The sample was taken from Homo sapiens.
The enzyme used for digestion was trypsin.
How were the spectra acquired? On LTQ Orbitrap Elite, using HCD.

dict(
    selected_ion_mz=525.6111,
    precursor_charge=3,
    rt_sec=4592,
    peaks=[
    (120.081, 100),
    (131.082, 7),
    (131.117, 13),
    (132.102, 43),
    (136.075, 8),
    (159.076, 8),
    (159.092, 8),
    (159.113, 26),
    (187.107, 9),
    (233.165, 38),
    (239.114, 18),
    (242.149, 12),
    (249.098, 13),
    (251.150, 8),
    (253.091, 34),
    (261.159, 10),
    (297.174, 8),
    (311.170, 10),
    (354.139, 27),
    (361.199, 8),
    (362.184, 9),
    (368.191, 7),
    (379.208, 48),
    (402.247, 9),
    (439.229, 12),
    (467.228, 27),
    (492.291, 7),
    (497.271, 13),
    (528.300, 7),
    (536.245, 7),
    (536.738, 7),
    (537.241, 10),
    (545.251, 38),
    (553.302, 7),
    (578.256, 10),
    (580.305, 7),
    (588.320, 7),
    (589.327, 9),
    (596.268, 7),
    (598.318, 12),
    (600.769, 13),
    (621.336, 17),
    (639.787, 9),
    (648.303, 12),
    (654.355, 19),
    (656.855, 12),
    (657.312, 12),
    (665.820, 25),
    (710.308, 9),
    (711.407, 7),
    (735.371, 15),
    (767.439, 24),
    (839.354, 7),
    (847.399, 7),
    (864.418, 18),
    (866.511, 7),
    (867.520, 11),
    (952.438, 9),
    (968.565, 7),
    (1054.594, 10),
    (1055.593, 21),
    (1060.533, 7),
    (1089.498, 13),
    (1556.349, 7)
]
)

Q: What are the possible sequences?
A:
* LQHLENELTHDII [99%]

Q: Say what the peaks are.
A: {"y1": 132.102, "b2": 242.149, "b5^2": 311.170, "internal-THD": 354.139, "b3-H2O": 361.199, "b3-NH3": 362.184, "b6^2": 368.191, "b3": 379.208, "b4": 492.291, "y4": 497.271, "y5-H2O": 580.305, "y5": 598.318, "b5": 621.336, "b11-NH3^2": 657.312, "b11^2": 665.820, "y6": 711.407, "b6": 735.371, "b7-NH3": 847.399, "b7": 864.418, "b9-H2O": 1060.533}

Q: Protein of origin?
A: Alpha-1-antitrypsin (SERPINA1, P01009), residues 284 to 296.